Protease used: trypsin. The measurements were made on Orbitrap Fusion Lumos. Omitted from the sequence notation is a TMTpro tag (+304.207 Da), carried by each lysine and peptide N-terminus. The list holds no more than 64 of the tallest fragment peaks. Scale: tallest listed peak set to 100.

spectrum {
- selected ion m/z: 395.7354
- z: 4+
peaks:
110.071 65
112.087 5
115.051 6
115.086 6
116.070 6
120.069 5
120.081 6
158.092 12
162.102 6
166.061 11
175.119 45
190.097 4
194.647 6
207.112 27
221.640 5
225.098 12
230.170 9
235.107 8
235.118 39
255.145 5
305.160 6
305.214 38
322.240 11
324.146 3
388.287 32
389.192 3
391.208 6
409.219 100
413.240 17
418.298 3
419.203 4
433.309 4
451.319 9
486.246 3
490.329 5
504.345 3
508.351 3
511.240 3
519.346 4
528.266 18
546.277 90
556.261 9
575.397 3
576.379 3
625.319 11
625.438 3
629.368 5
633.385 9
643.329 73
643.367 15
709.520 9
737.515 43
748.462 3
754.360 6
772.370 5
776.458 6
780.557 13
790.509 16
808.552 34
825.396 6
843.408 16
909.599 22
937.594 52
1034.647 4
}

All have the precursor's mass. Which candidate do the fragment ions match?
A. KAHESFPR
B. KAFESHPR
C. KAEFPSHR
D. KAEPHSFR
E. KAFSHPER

Candidate D: KAEPHSFR. Matched b and y ions stand at 5 for A, 5 for B, 7 for C, 10 for D and 5 for E.

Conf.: confident, 99%
Peak identities: y3 (409.219); y4 (546.277); y5 (643.329); Imm-H (110.071); b3 (937.594); y1 (175.119); b1 (737.515); PH internal (235.118); tag ion (305.214); b2 (808.552); SF-CO internal (207.112); a3 (909.599); y4-H2O (528.266); y7 (843.408); a2 (780.557); HS internal (225.098); y1-NH3 (158.092); y5-H2O (625.319); a1 (709.520); SF internal (235.107); y6-H2O (754.360); y3-H2O (391.208); y7-H2O (825.396); y2-NH3 (305.160); Imm-F (120.081); y6 (772.370); Imm-R-NH3 (112.087); b4 (1034.647)